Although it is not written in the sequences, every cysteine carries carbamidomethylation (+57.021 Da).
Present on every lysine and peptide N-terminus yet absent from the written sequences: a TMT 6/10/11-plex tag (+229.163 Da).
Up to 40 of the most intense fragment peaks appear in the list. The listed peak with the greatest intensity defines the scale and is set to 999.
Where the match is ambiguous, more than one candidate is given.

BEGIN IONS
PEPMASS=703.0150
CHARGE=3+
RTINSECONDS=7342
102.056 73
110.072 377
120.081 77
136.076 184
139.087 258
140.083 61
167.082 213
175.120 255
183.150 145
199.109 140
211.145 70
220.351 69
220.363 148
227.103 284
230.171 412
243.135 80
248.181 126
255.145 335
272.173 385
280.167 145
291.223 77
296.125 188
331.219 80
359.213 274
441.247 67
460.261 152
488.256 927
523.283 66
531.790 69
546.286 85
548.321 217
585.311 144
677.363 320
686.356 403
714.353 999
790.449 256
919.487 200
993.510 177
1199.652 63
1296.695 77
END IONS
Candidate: EEPEPLS(ph)PELEYIPR
Confidence in the match: confident, 99%
Mods: phosphorylation on S7
Molecular formula: C89[13C]4H145N19[15N]O33P
Theoretical neutral mass: 2106.0125 Da
Precursor error: +5.1 ppm
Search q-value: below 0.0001
Source protein: Probable thioesterase PNKD (Pnkd, Q69ZP3)
Position in protein: 51-65
Species: Mus musculus
Precursor neutral mass: 2106.023 Da
Residues whose order the peaks leave open: P5-P8, Y12-I13
Annotation: 175.120 y1 | 272.173 y2 | 548.321 y4 | 677.363 y5 | 790.449 y6 | 919.487 y7 | 359.213 b1 | 488.256 b2 | 585.311 b3 | 714.353 b4 | 255.145 y2-NH3 | 993.510 b7-H3PO4 | 331.219 a1 | 460.261 a2 | 686.356 a4 | 183.150 int. PL-CO | 199.109 int. EP-CO | 211.145 int. PL | 227.103 int. EP | 243.135 int. EL | 102.056 immonium E | 136.076 immonium Y | 230.171 cleaved tag

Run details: The biological source of the sample is Mus musculus. Sample conditions: method: TMT labelled, phosphopeptide enrichment, LC-MS/MS. Proteolysis was carried out with trypsin. Note that fragmentation was by HCD.